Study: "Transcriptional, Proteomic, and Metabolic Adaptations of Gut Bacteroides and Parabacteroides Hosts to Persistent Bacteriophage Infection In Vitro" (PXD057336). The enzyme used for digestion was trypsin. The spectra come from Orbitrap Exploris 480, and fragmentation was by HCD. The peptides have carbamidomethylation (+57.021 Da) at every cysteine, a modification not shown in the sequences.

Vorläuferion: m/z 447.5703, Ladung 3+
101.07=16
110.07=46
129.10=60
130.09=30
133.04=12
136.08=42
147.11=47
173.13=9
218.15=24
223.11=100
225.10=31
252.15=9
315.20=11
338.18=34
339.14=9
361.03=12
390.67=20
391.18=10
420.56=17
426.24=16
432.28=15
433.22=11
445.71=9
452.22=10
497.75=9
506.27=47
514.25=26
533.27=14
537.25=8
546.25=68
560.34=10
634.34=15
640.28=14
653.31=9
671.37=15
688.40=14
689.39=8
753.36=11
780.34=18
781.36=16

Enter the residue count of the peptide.
Its length is 12 residues.

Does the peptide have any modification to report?
Yes, it is modified: oxidation on M6.

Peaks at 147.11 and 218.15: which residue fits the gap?
The step is 71.04; alanine (A) has residue mass 71.04 and matches it.

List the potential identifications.
SHIPAM(ox)QQTLAK [99%]

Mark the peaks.
Imm-Q	101.07
Imm-H	110.07
y1-H2O	129.10
y1-NH3	130.09
y1	147.11
y2	218.15
b2	225.10
b3	338.18
p-CH4SO^3	426.24
y4	432.28
b5	506.27
y5	560.34
b6	653.31
y6-NH3	671.37
y6	688.40
a7	753.36
b7	781.36

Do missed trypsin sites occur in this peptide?
Zero missed sites.

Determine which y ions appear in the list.
y1, y2, y4, y5 and y6.